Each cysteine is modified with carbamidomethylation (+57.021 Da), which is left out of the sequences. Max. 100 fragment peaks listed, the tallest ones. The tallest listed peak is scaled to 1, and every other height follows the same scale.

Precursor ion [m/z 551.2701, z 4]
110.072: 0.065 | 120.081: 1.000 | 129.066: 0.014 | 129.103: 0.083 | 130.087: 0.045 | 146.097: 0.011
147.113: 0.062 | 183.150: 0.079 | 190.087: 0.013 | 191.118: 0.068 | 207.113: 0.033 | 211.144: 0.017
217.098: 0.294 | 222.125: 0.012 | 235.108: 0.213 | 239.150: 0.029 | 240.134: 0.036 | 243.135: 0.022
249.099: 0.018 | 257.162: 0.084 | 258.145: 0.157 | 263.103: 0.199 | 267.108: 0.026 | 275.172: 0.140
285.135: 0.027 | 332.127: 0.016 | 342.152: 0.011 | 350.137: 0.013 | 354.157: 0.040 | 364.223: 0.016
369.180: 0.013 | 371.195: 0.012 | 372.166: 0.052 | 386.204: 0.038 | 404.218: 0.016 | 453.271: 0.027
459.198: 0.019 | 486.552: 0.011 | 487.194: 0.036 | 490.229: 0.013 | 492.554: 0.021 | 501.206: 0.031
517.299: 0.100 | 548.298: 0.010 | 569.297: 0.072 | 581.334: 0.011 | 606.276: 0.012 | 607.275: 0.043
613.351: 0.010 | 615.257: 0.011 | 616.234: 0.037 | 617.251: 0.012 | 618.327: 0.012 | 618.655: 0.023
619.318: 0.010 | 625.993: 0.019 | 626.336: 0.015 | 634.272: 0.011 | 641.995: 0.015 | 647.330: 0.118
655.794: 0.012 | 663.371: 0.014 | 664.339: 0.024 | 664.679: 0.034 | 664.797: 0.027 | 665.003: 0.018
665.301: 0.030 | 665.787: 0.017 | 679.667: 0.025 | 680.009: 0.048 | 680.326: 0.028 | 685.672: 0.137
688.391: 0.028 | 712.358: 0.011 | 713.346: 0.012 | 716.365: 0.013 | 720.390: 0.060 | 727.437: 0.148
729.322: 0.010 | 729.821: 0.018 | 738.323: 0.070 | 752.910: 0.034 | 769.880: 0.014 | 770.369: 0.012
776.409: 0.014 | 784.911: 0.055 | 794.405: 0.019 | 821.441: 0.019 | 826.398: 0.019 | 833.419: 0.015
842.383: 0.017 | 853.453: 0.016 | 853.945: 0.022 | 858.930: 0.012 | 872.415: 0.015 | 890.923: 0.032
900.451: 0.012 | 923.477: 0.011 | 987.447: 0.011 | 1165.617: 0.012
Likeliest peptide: FDSFHENTRPPM(ox)PILEQK
Conf.: 0.99
Modified residues: oxidation on M12; Chemical formula: C98H148N26O30S; Calculated mass: 2201.0575 Da; Bond coverage: 12 of 17; Source protein: Collagen alpha-1(XX) chain (COL20A1, Q9P218); Species: Homo sapiens; Order not shown by the fragments: T8-M12, P13-I14
Ions assigned: {"110.072": "imm H", "120.081": "imm F", "129.103": "y1-H2O", "130.087": "y1-NH3", "147.113": "y1", "183.150": "int PI-CO", "211.144": "int PI", "235.108": "a2", "243.135": "int LE", "249.099": "int HE-H2O", "257.162": "y2-H2O", "258.145": "y2-NH3", "263.103": "b2", "267.108": "int HE", "275.172": "y2", "285.135": "int FH", "332.127": "b3-H2O", "342.152": "int PPM(ox)", "350.137": "b3", "354.157": "int SFH-H2O", "364.223": "y6(2+)", "371.195": "int LEQ", "372.166": "int SFH", "386.204": "y3-H2O", "404.218": "y3", "453.271": "int PILE", "487.194": "int DSFH", "492.554": "b12(3+)", "517.299": "y4", "569.297": "y14(3+)", "581.334": "int PILEQ", "607.275": "b10-H2O(2+)", "613.351": "y5-NH3", "647.330": "y16(3+)", "655.794": "b11-H2O(2+)", "663.371": "y11(2+)", "685.672": "y17(3+)", "688.391": "y12-CH4SO(2+)", "720.390": "y12(2+)", "727.437": "y6", "729.322": "b12-H2O(2+)", "729.821": "b12-H2O(2+) M+1", "738.323": "b12(2+)", "752.910": "y13-CH4SO(2+)", "784.911": "y13(2+)", "890.923": "b15-H2O(2+)"}

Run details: Sample species: Homo sapiens. Cleaved with trypsin. How were the ions fragmented? By HCD.